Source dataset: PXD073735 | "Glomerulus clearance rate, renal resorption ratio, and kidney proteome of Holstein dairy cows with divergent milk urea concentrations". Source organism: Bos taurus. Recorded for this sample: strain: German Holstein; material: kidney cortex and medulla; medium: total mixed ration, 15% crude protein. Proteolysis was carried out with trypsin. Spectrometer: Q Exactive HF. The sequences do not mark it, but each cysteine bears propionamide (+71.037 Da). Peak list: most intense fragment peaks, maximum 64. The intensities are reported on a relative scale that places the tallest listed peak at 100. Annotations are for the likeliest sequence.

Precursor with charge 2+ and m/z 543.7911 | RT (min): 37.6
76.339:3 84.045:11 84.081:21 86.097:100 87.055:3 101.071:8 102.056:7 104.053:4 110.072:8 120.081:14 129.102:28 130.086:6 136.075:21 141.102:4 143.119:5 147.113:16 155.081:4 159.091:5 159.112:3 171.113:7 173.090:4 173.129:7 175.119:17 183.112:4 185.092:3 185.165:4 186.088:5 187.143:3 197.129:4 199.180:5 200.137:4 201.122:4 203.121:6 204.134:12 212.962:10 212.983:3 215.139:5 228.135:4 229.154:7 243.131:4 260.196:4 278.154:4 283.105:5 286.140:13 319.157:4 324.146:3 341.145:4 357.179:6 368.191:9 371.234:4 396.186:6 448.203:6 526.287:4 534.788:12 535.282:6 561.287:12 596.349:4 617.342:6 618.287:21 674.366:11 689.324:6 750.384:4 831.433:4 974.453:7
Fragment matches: 147.113 is y1 +K, 204.134 is y2 +G, 319.157 is y3 +D, 448.203 is y4 +E, 561.287 is y5 +L, 674.366 is y6 +L, 186.088 is b2 +QG, 129.102 is y1-H2O, 130.086 is y1-NH3, 283.105 is b3-NH3, 396.186 is b4-NH3, 101.071 is a1, 534.788 is p-H2O²⁺, 535.282 is p-NH3²⁺, 84.045 is imm(E-H2O), 84.081 is imm(K-NH3), 86.097 is imm(L/I), 87.055 is imm(N), 102.056 is imm(E)
Peptide: QGNILLEDGK 0.99
PTMs: none; Monoisotopic mass: 1085.5717 Da; Error: -3.7 ppm; Matched intensity: 50%; Cleavages seen: 7 of 9; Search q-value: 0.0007; Protein: Semaphorin-4B (SEMA4B, F1MYZ4); Position in protein: 169-178; Organism: Bos taurus